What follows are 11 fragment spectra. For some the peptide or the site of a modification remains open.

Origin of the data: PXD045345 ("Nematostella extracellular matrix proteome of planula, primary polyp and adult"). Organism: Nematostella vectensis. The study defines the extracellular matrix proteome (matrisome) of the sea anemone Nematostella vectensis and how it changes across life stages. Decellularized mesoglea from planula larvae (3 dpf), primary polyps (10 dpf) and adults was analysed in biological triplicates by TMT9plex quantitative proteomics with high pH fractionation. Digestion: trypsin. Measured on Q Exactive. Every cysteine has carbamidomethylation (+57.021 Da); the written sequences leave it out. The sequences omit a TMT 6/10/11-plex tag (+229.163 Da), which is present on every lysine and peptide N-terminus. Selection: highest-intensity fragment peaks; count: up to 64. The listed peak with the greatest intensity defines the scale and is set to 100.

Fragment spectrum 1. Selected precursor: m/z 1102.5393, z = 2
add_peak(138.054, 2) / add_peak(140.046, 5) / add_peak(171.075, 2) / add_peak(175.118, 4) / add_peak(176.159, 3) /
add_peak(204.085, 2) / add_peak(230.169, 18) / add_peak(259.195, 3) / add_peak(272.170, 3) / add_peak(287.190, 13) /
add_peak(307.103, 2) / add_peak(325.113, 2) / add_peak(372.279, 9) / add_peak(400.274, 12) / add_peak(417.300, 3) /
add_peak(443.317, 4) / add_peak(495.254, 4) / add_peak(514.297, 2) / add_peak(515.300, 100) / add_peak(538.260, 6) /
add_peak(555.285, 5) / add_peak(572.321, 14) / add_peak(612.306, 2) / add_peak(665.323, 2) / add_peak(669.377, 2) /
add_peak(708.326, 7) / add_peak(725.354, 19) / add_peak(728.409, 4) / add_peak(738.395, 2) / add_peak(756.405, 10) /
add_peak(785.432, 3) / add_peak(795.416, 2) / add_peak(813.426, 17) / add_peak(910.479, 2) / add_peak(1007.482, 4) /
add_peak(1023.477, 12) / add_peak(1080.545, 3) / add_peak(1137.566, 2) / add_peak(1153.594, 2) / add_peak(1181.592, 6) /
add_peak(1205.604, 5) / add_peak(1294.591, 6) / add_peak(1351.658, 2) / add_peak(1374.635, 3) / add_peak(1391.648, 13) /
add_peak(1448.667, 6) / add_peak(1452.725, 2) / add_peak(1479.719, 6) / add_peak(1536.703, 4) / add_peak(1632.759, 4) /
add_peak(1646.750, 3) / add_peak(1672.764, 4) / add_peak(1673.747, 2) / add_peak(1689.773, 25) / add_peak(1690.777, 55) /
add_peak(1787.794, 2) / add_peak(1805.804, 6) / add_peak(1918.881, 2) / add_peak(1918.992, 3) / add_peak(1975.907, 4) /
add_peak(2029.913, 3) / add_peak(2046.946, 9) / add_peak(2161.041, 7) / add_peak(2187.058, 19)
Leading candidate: GLDGPSGPP(ox)GTP(ox)GQP(ox)GP(ox)P(ox)GPR
Estimated probability: 0.70
Other candidates: something unlisted - 0.30
Interpreted peaks: 175.12 y_1, 272.17 y_2, 555.29 y_5, 612.31 y_6, 725.35 y_7, 1023.48 y_10, 1294.59 y_13, 1391.65 y_14, 1448.67 y_15, 1632.76 y_17, 1689.77 y_18, 287.19 b_1, 400.27 b_2, 515.30 b_3, 572.32 b_4, 669.38 b_5, 756.41 b_6, 813.43 b_7, 910.48 b_8, 1080.55 b_10, 1181.59 b_11, 1351.66 b_13, 1479.72 b_14, 538.26 y_5-17, 708.33 y_7-17, 738.40 b_6-18, 795.42 b_7-18, 259.20 a_1, 372.28 a_2, 728.41 a_6, 785.43 a_7, 1153.59 a_11, 171.08 int P(ox)G, 230.17 intact tag

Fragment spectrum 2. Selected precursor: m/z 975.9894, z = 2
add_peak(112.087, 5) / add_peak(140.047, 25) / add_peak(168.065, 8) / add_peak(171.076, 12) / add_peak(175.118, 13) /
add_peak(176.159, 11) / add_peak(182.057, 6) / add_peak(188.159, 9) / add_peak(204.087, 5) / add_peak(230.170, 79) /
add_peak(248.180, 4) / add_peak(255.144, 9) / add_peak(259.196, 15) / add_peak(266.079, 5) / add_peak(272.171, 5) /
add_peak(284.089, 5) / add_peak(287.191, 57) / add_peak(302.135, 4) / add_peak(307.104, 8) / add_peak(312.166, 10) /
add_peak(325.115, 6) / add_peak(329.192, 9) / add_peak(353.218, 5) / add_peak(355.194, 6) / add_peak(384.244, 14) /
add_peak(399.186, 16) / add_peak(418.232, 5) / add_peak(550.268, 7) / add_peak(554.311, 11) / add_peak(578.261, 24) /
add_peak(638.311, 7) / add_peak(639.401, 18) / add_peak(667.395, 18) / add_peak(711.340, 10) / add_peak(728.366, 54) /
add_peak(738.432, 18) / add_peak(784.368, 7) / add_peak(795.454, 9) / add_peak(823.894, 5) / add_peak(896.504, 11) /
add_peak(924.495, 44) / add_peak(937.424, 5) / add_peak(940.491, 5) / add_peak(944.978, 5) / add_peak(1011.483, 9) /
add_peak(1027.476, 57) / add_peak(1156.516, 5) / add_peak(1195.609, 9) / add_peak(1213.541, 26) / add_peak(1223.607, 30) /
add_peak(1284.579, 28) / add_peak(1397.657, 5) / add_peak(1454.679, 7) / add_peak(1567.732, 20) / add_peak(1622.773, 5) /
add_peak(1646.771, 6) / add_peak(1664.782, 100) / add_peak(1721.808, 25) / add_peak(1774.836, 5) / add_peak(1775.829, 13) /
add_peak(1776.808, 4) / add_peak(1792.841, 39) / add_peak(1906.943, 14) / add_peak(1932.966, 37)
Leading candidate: GPP(ox)GLAGEP(ox)GEP(ox)GTQGPR
Estimated probability: 0.75
Other candidates: something unlisted - 0.25
Interpreted peaks: 175.12 y_1, 272.17 y_2, 329.19 y_3, 728.37 y_7, 1027.48 y_10, 1156.52 y_11, 1213.54 y_12, 1284.58 y_13, 1397.66 y_14, 1454.68 y_15, 1567.73 y_16, 784.37 y_16^2, 1664.78 y_17, 287.19 b_1, 384.24 b_2, 554.31 b_4, 667.40 b_5, 738.43 b_6, 795.45 b_7, 924.50 b_8, 1223.61 b_11, 1622.77 b_15, 255.14 y_2-17, 312.17 y_3-17, 711.34 y_7-17, 1646.77 y_17-18, 823.89 y_17-18^2, 259.20 a_1, 639.40 a_5, 896.50 a_8, 1195.61 a_11, 171.08 int P(ox)G, 355.19 int P(ox)GLA, 112.09 imm R-17, 230.17 intact tag

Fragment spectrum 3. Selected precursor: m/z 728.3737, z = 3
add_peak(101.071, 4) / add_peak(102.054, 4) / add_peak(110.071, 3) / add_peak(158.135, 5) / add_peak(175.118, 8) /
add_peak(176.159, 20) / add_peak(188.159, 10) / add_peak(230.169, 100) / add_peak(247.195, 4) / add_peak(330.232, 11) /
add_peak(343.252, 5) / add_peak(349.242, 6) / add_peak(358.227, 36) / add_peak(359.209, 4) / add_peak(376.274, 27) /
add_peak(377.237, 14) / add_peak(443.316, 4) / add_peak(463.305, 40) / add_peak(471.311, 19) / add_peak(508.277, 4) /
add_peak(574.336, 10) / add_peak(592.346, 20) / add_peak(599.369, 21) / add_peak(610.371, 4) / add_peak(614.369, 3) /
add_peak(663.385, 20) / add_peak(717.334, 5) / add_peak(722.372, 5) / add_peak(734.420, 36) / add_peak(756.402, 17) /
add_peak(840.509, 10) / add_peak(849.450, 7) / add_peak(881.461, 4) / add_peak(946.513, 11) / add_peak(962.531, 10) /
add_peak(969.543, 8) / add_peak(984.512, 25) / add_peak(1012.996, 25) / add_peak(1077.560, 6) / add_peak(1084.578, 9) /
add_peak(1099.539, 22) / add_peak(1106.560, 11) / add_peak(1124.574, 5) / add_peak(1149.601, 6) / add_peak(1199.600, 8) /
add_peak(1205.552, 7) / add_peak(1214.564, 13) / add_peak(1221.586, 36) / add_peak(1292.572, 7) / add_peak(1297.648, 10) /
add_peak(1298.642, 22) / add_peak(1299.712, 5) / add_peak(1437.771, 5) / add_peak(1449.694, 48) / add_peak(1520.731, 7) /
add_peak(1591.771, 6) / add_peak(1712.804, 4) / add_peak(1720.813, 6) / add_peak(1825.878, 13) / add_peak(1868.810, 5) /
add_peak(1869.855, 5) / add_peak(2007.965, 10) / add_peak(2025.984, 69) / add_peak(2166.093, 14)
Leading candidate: QLQQLEDDLDAAESK + a sodium ion in place of a proton (+21.982 Da) (site open)
Estimated probability: 0.90
Other candidates: none
Interpreted peaks: 376.27 y_1, 463.31 y_2, 592.35 y_3, 663.39 y_4, 734.42 y_5, 849.45 y_6, 962.53 y_7, 1099.54 y_8, 1214.56 y_9, 1712.80 y_13, 1825.88 y_14, 358.23 b_1, 471.31 b_2, 599.37 b_3, 840.51 b_5, 969.54 b_6, 1084.58 b_7, 1221.59 b_8, 1449.69 b_10, 1520.73 b_11, 1591.77 b_12, 1720.81 b_13, 574.34 y_3-18, 330.23 a_1, 443.32 a_2, 722.37 precursor-18^3, 101.07 imm Q, 102.05 imm E, 230.17 intact tag

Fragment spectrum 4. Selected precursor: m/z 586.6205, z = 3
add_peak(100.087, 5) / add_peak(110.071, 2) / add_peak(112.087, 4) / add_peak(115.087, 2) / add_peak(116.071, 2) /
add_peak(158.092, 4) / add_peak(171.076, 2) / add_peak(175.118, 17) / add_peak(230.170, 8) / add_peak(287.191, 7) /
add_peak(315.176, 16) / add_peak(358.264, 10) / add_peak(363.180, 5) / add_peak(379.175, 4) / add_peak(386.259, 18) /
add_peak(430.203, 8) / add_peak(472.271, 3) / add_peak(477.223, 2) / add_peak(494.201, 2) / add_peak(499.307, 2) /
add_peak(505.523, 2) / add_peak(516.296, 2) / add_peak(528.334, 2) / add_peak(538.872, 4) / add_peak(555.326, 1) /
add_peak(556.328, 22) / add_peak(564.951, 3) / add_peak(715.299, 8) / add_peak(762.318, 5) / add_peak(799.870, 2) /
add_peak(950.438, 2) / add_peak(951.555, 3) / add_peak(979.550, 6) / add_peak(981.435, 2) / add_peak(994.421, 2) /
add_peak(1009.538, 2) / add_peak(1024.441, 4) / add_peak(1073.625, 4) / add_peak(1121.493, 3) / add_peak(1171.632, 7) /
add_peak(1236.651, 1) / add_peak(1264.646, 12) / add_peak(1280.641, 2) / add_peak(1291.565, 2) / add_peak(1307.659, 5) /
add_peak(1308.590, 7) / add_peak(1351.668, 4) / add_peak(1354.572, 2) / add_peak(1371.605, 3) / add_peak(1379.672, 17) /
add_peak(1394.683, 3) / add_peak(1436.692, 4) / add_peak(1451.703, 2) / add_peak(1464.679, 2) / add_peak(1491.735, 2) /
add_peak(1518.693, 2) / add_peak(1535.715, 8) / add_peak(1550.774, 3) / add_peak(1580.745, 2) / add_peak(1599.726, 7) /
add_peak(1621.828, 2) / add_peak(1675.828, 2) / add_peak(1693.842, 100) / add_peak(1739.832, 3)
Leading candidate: GVP(ox)GPP(ox)GRP(ox)GDDGM(ox)R
Estimated probability: 0.70
Other candidates: something unlisted - 0.30
Interpreted peaks: 175.12 y_1, 379.18 y_3, 494.20 y_4, 287.19 b_1, 386.26 b_2, 499.31 b_3, 556.33 b_4, 979.55 b_8, 1264.65 b_11, 1379.67 b_12, 1436.69 b_13, 158.09 y_1-17, 315.18 y_3-64, 430.20 y_4-64, 715.30 y_7-64, 1308.59 y_13-64, 1354.57 y_13-18, 358.26 a_2, 528.33 a_4, 951.56 a_8, 1236.65 a_11, 1351.67 a_12, 112.09 imm R-17, 230.17 intact tag

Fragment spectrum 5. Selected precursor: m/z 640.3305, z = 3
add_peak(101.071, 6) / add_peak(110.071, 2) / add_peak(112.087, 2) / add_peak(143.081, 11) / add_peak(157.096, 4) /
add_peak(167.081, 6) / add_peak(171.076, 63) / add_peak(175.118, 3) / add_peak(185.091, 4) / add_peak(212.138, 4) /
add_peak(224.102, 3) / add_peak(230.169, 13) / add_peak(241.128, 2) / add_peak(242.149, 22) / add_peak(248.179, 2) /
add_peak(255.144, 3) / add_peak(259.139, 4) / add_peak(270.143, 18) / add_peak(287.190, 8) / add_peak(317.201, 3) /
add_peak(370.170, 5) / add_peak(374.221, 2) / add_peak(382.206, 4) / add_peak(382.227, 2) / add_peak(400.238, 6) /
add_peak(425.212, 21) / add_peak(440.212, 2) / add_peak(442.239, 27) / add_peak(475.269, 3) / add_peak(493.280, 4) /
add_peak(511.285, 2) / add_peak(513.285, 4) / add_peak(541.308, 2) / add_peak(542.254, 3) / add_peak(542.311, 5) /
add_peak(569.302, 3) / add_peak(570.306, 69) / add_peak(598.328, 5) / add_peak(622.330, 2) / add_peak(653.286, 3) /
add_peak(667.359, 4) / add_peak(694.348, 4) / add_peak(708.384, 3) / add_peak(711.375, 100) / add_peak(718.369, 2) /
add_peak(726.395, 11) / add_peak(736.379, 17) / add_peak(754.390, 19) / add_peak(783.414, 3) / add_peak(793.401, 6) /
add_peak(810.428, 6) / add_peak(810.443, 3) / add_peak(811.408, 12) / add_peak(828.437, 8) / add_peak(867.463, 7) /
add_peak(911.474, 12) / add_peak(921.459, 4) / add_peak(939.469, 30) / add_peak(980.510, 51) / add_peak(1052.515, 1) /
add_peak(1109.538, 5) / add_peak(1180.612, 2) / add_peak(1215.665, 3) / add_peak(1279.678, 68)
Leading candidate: GP(ox)P(ox)GPSGQP(ox)GVP(ox)GVP(ox)GPR
Estimated probability: 0.75
Other candidates: something unlisted - 0.25
Interpreted peaks: 175.12 y_1, 442.24 y_4, 541.31 y_5, 598.33 y_6, 711.38 y_7, 810.44 y_8, 867.46 y_9, 980.51 y_10, 287.19 b_1, 400.24 b_2, 513.29 b_3, 570.31 b_4, 667.36 b_5, 754.39 b_6, 811.41 b_7, 939.47 b_8, 1052.52 b_9, 1109.54 b_10, 255.14 y_2-17, 425.21 y_4-17, 694.35 y_7-17, 382.23 b_2-18, 736.38 b_6-18, 793.40 b_7-18, 921.46 b_8-18, 542.31 a_4, 726.40 a_6, 783.41 a_7, 911.47 a_8, 143.08 int P(ox)G-28, 157.10 int GV, 167.08 int PS-18, 171.08 int P(ox)G, 185.09 int PS, 270.14 int P(ox)GV, 370.17 int PSGQ, 440.21 int P(ox)GVP(ox)G, 101.07 imm Q, 112.09 imm R-17, 230.17 intact tag

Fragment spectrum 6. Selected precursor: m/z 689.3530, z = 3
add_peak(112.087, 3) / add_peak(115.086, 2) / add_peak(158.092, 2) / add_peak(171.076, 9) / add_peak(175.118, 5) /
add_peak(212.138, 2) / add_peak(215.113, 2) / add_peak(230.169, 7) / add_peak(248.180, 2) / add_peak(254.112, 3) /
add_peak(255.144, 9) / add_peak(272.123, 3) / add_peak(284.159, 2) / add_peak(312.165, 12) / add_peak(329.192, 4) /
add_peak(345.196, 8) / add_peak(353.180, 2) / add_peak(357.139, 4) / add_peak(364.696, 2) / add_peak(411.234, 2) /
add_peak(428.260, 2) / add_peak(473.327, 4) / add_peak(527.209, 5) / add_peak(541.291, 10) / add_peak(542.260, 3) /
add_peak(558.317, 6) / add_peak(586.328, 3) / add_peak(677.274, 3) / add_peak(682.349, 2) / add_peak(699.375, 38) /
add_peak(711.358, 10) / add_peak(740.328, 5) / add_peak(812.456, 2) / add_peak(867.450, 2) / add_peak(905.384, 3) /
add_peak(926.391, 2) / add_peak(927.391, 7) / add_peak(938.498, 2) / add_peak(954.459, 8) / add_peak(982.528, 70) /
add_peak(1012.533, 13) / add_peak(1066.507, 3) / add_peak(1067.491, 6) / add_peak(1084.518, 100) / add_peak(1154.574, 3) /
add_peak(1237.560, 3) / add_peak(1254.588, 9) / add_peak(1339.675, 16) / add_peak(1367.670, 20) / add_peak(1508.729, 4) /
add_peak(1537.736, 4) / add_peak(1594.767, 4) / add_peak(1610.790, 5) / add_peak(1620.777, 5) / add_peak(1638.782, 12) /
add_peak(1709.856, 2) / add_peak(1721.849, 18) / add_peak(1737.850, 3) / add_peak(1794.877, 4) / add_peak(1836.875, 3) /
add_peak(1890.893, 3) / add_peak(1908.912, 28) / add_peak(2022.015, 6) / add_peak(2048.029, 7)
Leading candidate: DGRP(ox)GPSGDP(ox)GLP(ox)GTVGPR
Estimated probability: 0.75
Other candidates: something unlisted - 0.25
Interpreted peaks: 175.12 y_1, 329.19 y_3, 428.26 y_4, 586.33 y_6, 699.38 y_7, 812.46 y_8, 982.53 y_10, 1154.57 y_12, 1508.73 y_16, 1721.85 y_18, 345.20 b_1, 558.32 b_3, 364.70 b_5^2, 1084.52 b_9, 1254.59 b_11, 1367.67 b_12, 1537.74 b_14, 1638.78 b_15, 1737.85 b_16, 1794.88 b_17, 158.09 y_1-17, 255.14 y_2-17, 312.17 y_3-17, 411.23 y_4-17, 682.35 y_7-17, 541.29 b_3-17, 711.36 b_5-17, 1066.51 b_9-18, 1067.49 b_9-17, 1237.56 b_11-17, 1620.78 b_15-18, 1339.68 a_12, 1610.79 a_15, 1709.86 a_16, 171.08 int P(ox)G, 254.11 int P(ox)GT-18, 272.12 int P(ox)GT, 284.16 int P(ox)GL, 357.14 int PSGD, 527.21 int P(ox)GPSGD, 112.09 imm R-17, 230.17 intact tag

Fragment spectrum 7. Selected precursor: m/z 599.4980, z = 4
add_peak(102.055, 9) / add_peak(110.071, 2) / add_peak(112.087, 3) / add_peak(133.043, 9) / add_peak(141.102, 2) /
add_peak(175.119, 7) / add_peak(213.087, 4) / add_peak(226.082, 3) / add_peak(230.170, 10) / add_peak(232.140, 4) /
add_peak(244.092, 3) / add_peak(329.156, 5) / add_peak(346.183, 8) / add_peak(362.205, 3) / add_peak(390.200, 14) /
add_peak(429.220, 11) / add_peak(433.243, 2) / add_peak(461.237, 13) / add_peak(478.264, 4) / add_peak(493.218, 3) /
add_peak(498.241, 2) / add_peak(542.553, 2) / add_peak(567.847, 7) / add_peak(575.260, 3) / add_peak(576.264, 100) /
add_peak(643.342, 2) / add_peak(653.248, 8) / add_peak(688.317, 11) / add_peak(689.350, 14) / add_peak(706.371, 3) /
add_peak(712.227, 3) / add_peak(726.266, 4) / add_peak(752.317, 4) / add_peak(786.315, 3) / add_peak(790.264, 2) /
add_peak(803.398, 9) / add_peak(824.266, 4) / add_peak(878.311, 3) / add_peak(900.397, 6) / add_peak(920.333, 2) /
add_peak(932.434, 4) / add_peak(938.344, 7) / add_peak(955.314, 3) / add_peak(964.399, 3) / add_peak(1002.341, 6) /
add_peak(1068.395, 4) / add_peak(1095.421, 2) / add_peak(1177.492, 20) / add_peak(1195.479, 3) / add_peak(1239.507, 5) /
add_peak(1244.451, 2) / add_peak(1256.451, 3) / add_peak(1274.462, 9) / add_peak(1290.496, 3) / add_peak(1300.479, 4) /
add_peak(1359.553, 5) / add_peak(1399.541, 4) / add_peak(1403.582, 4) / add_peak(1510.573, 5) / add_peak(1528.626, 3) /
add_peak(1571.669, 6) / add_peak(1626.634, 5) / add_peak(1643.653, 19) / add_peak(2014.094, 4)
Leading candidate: CADINECSTIPDVCM(ox)NGR and a calcium ion in place of two protons (+37.947 Da), position not fixed by the fragments
Estimated probability: 0.90
Other candidates: none
Interpreted peaks: 175.12 y_1, 232.14 y_2, 346.18 y_3, 493.22 y_4, 653.25 y_5, 752.32 y_6, 1002.34 y_8, 390.20 b_1, 461.24 b_2, 576.26 b_3, 689.35 b_4, 803.40 b_5, 932.43 b_6, 1643.65 b_12, 329.16 y_3-17, 429.22 y_4-64, 688.32 y_6-64, 938.34 y_8-64, 1239.51 y_11-64, 1399.54 y_12-64, 1626.63 b_12-17, 362.21 a_1, 433.24 a_2, 226.08 int NE-18, 244.09 int NE, 102.06 imm E, 112.09 imm R-17, 133.04 imm C(cam), 230.17 intact tag

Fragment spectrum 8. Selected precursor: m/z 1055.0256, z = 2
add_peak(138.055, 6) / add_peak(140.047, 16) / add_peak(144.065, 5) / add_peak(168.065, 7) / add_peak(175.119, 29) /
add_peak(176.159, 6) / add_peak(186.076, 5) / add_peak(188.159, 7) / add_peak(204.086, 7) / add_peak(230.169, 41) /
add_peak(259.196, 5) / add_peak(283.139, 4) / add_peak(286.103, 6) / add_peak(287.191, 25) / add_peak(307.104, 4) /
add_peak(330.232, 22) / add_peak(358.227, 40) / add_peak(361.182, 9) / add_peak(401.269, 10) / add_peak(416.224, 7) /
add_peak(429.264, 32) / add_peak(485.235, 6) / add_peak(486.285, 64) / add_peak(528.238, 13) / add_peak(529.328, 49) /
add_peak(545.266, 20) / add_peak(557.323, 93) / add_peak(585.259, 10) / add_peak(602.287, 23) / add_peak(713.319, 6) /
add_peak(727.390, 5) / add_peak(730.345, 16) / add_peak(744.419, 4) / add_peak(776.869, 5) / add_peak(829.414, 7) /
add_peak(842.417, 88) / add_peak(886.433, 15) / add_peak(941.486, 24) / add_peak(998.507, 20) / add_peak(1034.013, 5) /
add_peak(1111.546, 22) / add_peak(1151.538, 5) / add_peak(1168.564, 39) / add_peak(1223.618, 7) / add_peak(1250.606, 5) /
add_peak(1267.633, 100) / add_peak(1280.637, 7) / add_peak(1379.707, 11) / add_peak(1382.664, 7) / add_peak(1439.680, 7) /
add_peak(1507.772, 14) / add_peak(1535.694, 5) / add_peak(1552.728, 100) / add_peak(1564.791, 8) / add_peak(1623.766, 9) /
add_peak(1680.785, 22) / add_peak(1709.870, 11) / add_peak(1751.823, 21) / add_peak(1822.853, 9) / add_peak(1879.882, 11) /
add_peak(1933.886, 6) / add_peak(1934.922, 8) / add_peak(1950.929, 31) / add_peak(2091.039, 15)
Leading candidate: GAAGAP(ox)GDVGP(ox)QGVQGP(ox)P(ox)GAR
Estimated probability: 0.75
Other candidates: something unlisted - 0.25
Interpreted peaks: 175.12 y_1, 416.22 y_4, 1168.56 y_12, 1267.63 y_13, 1382.66 y_14, 1439.68 y_15, 1552.73 y_16, 776.87 y_16^2, 1623.77 y_17, 1680.79 y_18, 1751.82 y_19, 1822.85 y_20, 287.19 b_1, 358.23 b_2, 429.26 b_3, 486.29 b_4, 557.32 b_5, 727.39 b_7, 842.42 b_8, 941.49 b_9, 998.51 b_10, 1111.55 b_11, 1934.92 b_20, 1151.54 y_12-17, 1250.61 y_13-17, 1535.69 y_16-17, 259.20 a_1, 330.23 a_2, 401.27 a_3, 529.33 a_5, 286.10 int P(ox)GD, 230.17 intact tag

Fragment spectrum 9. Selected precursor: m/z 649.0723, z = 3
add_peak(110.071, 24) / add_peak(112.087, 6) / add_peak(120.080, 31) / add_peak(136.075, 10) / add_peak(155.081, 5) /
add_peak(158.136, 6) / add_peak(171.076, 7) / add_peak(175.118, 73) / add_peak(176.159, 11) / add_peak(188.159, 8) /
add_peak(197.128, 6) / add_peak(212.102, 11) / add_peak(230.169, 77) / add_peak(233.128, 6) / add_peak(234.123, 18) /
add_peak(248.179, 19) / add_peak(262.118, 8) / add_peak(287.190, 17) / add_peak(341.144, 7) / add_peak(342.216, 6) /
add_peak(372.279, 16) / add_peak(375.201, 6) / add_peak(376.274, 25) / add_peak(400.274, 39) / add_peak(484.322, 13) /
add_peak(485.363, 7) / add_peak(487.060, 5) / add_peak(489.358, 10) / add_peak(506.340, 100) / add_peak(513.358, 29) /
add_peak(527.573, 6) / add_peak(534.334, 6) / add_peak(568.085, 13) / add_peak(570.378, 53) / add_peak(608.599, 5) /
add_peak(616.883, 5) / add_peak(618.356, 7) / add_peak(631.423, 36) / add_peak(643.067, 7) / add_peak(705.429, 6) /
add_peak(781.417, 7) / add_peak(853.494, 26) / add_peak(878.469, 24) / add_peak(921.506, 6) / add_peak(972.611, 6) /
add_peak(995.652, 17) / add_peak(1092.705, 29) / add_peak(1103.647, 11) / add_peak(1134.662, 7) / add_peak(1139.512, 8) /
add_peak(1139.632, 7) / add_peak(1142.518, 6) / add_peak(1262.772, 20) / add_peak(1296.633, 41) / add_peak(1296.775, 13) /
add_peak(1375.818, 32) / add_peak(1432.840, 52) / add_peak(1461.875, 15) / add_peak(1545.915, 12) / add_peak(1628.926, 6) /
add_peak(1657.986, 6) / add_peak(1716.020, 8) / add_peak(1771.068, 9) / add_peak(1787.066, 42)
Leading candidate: GLIGP(ox)P(ox)GPPGKPVIR
Estimated probability: 0.75
Other candidates: something unlisted - 0.25
Interpreted peaks: 175.12 y_1, 484.32 y_4, 995.65 y_7, 1092.71 y_8, 1262.77 y_10, 1375.82 y_11, 1432.84 y_12, 1545.92 y_13, 287.19 b_1, 400.27 b_2, 513.36 b_3, 570.38 b_4, 853.49 b_7, 1461.88 b_11, 1657.99 b_13, 1771.07 b_14, 372.28 a_2, 485.36 a_3, 643.07 precursor-18^3, 155.08 int GP, 171.08 int GP(ox), 197.13 int PV, 341.14 int GP(ox)P(ox)G, 112.09 imm R-17, 230.17 intact tag

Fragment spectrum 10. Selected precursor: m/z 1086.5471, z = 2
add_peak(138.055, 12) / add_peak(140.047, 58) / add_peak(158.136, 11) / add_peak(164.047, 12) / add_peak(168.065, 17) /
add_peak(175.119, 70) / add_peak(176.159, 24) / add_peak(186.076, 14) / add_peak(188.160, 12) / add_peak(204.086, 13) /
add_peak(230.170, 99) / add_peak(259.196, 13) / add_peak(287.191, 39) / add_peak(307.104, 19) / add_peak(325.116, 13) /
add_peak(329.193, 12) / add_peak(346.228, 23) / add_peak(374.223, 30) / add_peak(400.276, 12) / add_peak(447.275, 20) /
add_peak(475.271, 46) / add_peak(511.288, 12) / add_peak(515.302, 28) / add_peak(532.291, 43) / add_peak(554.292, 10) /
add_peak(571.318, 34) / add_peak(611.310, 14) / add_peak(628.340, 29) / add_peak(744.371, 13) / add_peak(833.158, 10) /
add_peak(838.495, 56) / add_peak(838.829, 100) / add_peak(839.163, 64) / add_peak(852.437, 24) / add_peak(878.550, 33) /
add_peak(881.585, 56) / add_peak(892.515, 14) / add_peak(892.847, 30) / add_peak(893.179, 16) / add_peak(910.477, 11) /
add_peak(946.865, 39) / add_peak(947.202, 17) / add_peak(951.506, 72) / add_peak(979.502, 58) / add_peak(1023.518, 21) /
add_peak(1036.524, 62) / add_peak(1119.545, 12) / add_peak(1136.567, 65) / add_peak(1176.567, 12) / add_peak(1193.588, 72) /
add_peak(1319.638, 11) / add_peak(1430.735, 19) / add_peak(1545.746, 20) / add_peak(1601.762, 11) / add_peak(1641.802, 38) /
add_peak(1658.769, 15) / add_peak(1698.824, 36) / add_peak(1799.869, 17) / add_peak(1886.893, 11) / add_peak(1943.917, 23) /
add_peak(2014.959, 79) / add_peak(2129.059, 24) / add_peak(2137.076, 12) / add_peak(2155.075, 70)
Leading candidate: GLDGPSGPP(ox)GTP(ox)GQPGPP(ox)GPR
Estimated probability: 0.10
Other candidates: GLDGPSGPP(ox)GTP(ox)GQP(ox)GPPGPR - 0.10; GLDGPSGPP(ox)GTPGQP(ox)GPP(ox)GPR - 0.10; GLDGPSGPPGTP(ox)GQP(ox)GPP(ox)GPR - 0.05; something unlisted - 0.65
Localization is not certain.
Interpreted peaks (top candidate): 175.12 y_1, 329.19 y_3, 287.19 b_1, 400.28 b_2, 515.30 b_3, 910.48 b_8, 1023.52 b_9, 259.20 a_1, 230.17 intact tag

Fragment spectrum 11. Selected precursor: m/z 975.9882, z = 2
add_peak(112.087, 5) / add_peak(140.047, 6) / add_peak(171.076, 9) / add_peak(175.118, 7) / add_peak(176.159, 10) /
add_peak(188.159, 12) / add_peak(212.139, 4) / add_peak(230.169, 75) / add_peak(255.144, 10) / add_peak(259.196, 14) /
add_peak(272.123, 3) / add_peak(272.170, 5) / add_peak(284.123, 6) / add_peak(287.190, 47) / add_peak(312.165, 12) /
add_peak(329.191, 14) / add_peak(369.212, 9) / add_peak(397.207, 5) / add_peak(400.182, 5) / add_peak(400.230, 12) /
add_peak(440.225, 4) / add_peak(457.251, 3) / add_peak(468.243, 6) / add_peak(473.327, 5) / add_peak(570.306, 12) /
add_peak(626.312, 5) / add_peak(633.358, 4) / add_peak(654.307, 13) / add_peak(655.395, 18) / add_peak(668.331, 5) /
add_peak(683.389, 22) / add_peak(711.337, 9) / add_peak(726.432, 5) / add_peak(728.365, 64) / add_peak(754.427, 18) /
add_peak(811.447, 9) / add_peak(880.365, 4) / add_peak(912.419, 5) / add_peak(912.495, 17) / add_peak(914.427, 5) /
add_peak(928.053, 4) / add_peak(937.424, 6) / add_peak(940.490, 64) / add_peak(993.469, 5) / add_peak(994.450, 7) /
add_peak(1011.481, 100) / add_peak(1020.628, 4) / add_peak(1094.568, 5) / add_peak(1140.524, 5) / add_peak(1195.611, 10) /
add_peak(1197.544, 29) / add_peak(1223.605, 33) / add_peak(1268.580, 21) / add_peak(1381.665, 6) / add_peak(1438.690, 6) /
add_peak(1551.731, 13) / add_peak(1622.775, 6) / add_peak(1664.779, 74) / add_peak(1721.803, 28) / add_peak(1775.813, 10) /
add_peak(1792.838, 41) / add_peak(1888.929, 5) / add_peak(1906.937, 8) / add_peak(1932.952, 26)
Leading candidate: GP(ox)P(ox)GLAGEPGEP(ox)GTQGPR
Estimated probability: 0.75
Other candidates: something unlisted - 0.25
Interpreted peaks: 175.12 y_1, 272.17 y_2, 329.19 y_3, 457.25 y_4, 728.37 y_7, 914.43 y_9, 1011.48 y_10, 1140.52 y_11, 1197.54 y_12, 1268.58 y_13, 1381.67 y_14, 1438.69 y_15, 1551.73 y_16, 1664.78 y_17, 287.19 b_1, 570.31 b_4, 683.39 b_5, 754.43 b_6, 811.45 b_7, 940.49 b_8, 1094.57 b_10, 1223.61 b_11, 1622.78 b_15, 255.14 y_2-17, 312.17 y_3-17, 440.23 y_4-17, 711.34 y_7-17, 993.47 y_10-18, 994.45 y_10-17, 259.20 a_1, 655.40 a_5, 726.43 a_6, 912.50 a_8, 1195.61 a_11, 171.08 int P(ox)G, 272.12 int P(ox)GT, 284.12 int P(ox)P(ox)G, 397.21 int P(ox)P(ox)GL, 400.18 int P(ox)GTQ, 468.24 int P(ox)P(ox)GLA, 112.09 imm R-17, 230.17 intact tag